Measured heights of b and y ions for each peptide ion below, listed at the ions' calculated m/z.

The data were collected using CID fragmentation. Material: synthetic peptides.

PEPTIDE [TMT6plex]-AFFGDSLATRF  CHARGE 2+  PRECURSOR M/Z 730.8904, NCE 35
301.207   13% [b1]
322.187   1% [y2]
423.235   1% [y3]
448.276   14% [b2]
494.272   3% [y4]
595.344   10% [b3]
607.356   2% [y5]
648.351   41% [b10²⁺]
652.366   5% [b4]
694.388   100% [y6]
767.393   98% [b5]
809.415   2% [y7]
854.425   12% [b6]
866.437   13% [y8]
967.509   12% [b7]
1013.505   17% [y9]
1038.546   13% [b8]
1139.593   4% [b9]
1160.573   17% [y10]

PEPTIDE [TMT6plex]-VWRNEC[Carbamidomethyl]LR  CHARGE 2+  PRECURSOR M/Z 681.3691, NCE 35
288.203   6% [y2]
329.239   38% [b1]
393.235   6% [b4²⁺]
448.234   100% [y3]
457.756   62% [b5²⁺]
515.318   25% [b2]
517.253   19% [y7²⁺]
537.771   38% [b6²⁺]
577.276   19% [y4]
594.313   69% [b7²⁺]
671.419   12% [b3]
691.319   38% [y5]
785.462   25% [b4]
914.505   88% [b5]
1033.500   12% [y7]
1074.535   6% [b6]
1187.619   69% [b7]

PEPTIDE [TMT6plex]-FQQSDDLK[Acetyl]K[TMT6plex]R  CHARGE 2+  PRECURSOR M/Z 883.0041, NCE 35
377.239   12% [b1]
465.800   6% [y5²⁺]
505.297   13% [b2]
523.314   2% [y6²⁺]
532.377   5% [y2]
617.319   1% [b8²⁺]
630.859   2% [y8²⁺]
633.356   12% [b3]
694.888   4% [y9²⁺]
702.482   8% [y3]
720.388   7% [b4]
795.948   26% [b9²⁺]
815.566   100% [y4]
835.415   87% [b5]
930.593   81% [y5]
950.442   90% [b6]
1045.620   7% [y6]
1063.526   5% [b7]
1132.652   12% [y7]
1233.631   6% [b8]
1260.711   6% [y8]
1388.770   8% [y9]
1590.889   13% [b9]

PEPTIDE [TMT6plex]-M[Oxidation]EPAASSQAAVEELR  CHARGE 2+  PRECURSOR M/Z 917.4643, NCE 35
288.203   14% [y2]
377.206   14% [b1]
506.248   43% [b2]
616.318   14% [y12²⁺]
645.357   14% [y5]
716.394   29% [y6]
729.365   29% [y14²⁺]
745.375   14% [b5]
787.431   29% [y7]
1089.553   14% [y10]
1328.680   100% [y13]
1457.723   14% [y14]
1546.726   14% [b13]

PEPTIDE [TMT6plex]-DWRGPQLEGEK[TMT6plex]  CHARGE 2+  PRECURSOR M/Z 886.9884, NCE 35
345.197   3% [b1]
376.276   4% [y1]
562.340   5% [y3]
621.854   1% [y9²⁺]
687.378   1% [b3]
691.382   1% [y4]
699.354   2% [b10²⁺]
714.893   100% [y10²⁺]
804.466   1% [y5]
1029.578   2% [y7]
1086.599   5% [y8]
1211.637   4% [b8]
1397.701   2% [b10]
1428.780   3% [y10]

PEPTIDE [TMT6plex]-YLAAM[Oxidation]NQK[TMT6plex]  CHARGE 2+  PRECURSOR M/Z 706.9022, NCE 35
393.234   100% [b1]
506.318   100% [b2]
577.355   100% [b3]
618.377   50% [y3]
648.392   50% [b4]
907.487   50% [y6]
1020.571   50% [y7]